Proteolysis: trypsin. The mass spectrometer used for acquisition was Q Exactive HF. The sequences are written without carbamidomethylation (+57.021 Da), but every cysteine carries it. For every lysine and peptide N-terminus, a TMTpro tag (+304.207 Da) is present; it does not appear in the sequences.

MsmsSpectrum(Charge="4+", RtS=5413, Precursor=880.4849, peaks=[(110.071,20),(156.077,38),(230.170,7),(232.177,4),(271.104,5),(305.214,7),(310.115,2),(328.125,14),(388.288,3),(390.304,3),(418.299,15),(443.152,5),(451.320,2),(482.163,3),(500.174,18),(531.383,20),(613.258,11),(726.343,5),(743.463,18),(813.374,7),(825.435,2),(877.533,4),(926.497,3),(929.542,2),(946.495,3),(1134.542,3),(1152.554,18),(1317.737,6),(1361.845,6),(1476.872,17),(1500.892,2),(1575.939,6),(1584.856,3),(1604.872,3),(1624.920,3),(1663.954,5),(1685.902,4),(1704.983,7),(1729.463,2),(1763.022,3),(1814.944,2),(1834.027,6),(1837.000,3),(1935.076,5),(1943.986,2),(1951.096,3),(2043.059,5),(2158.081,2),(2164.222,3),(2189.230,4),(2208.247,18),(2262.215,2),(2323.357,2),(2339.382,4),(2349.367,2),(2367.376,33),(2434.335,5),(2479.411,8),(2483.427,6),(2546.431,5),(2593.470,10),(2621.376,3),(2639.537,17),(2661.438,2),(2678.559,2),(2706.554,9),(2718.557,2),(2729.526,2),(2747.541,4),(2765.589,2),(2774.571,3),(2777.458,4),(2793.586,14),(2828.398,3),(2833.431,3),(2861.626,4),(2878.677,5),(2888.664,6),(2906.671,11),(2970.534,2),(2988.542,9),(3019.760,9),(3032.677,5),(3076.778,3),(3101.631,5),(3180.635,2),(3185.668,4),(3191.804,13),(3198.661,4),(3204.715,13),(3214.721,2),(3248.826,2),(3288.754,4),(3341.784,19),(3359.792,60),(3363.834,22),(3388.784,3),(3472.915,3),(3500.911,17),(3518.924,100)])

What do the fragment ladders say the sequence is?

The precursor ion at m/z 880.4849 carries charge 4+, so its neutral mass is 3517.910 Da.

y series, C-terminal end first, starting from the mass of water plus a proton (19.018):
y1 156.077: +137.059 = H
y2 271.104: +115.027 = D
y3 328.125: +57.021 = G
y4 443.152: +115.027 = D
y5 500.174: +57.022 = G
y6 613.258: +113.084 = L/I
y7 726.343: +113.085 = L/I
y8 813.374: +87.031 = S
y(n) 1152.554: +339.180 = residues not identified by this step
y(n) 1584.856: +432.302 = K(+304.21)
y(n) 1685.902: +101.046 = T
y(n) 1814.944: +129.042 = E
y(n) 1943.986: +129.042 = E
y(n) 2043.059: +99.073 = V
y(n) 2158.081: +115.022 = D
y(n) 2988.542: +830.461 = residues not identified by this step
y(n) 3101.631: +113.089 = L/I
From: last y ion; to: whole peptide (MH+); difference: 417.29 = L/I with the terminal +304.21

b ions, from the N-terminus, starting at a proton (1.007):
b1 418.299: +417.292 = L/I with the terminal +304.21
b2 531.383: +113.084 = L/I
b4 743.463: +212.080 = possibly D + P (order not shown)
b5 929.542: +186.079 = W
b6 1361.845: +432.303 = K(+304.21)
b7 1476.872: +115.027 = D
b8 1575.939: +99.067 = V
b9 1704.983: +129.044 = E
b10 1834.027: +129.044 = E
b11 1935.076: +101.049 = T
b12 2367.376: +432.300 = K(+304.21)
b14 2593.470: +226.094 = possibly E + P (order not shown)
b15 2706.554: +113.084 = L/I
b16 2793.586: +87.032 = S
b17 2906.671: +113.085 = L/I
b18 3019.760: +113.089 = L/I
b19 3076.778: +57.018 = G
b20 3191.804: +115.026 = D
b21 3248.826: +57.022 = G
b22 3363.834: +115.008 = D
The last b ion falls 137.07 short of MH+ minus water, which corresponds to H

The steps fix LL(212.080 Da)WKDVEETK(226.094 Da)LSLLGDGDH, where a mass stands for residues that they leave open. Any L could be I.

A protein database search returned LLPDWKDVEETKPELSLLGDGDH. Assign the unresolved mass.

PD weighs 212.080, for the gap of 212.080.
PE weighs 226.095, for the gap of 226.094.
Total: 3517.913 Da calculated, 3517.910 Da from the precursor.

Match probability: 0.99
Peaks accounted for:
immonium H 110.071
y1 156.077
y2 271.104
whole tag 305.214
y3-H2O 310.115
y3 328.125
a1 390.304
b1 418.299
y4 443.152
y5-H2O 482.163
y5 500.174
b2 531.383
y6 613.258
y7 726.343
b4 743.463
y8 813.374
b5 929.542
internal-PDWKD 946.495
y11-H2O 1134.542
y11 1152.554
b6 1361.845
b7 1476.872
b8 1575.939
y12 1584.856
b21^2 1624.920
y13 1685.902
b9 1704.983
y14 1814.944
b10 1834.027
b11 1935.076
y15 1943.986
y16 2043.059
y17 2158.081
a12 2339.382
b12-H2O 2349.367
b12 2367.376
b14 2593.470
a15 2678.559
b15 2706.554
a16 2765.589
b16 2793.586
a17 2878.677
b17-H2O 2888.664
b17 2906.671
y21-H2O 2970.534
y21 2988.542
b18 3019.760
b19 3076.778
y22 3101.631
b20 3191.804
b21 3248.826
b22 3363.834
parent 3518.924